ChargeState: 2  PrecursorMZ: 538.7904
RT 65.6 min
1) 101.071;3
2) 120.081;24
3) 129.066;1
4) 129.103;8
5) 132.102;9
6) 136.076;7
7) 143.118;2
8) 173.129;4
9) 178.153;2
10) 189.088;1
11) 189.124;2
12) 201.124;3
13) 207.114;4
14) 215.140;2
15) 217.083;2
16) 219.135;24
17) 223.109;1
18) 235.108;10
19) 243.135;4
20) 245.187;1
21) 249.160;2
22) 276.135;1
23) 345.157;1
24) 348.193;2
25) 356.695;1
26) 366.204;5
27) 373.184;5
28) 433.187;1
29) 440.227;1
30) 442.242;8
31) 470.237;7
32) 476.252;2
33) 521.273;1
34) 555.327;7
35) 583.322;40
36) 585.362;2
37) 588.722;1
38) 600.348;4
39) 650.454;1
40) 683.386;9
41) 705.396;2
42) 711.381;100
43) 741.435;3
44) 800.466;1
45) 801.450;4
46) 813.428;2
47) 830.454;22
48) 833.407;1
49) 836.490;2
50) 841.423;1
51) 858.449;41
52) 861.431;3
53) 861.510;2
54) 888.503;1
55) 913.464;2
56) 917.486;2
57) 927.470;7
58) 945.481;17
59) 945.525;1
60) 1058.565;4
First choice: RESPLQFSL
How sure: secure, 99%
Formula: C48H77N13O15
Calculated mass: 1075.5662 Da
Precursor mass error: +0.0 ppm
Explained intensity: 82%
Species: Homo sapiens
Order taken from the database: R1-S3
Fragment annotation: 132.102 (y1), 219.135 (y2), 366.204 (y3), 373.184 (b3), 470.237 (b4), 583.322 (b5), 711.381 (b6), 858.449 (b7), 945.481 (b8), 201.124 (y2-18), 348.193 (y3-18), 476.252 (y4-18), 841.423 (b7-17), 927.470 (b8-18), 442.242 (a4), 555.327 (a5), 683.386 (a6), 830.454 (a7), 917.486 (a8), 189.088 (internal ES-28), 207.114 (internal FS-28), 217.083 (internal ES), 235.108 (internal FS), 276.135 (internal QF), 101.071 (immonium Q), 120.081 (immonium F)

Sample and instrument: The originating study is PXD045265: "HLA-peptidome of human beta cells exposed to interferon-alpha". Organism: Homo sapiens. Recorded for this sample: strain: ECN90 beta-cell line; material: pancreatic beta cells; treatment: interferon-alpha; fraction: odd HPLC fractions pool. Data were acquired on peptides that had not been treated with a protease. The data come from Q Exactive HF.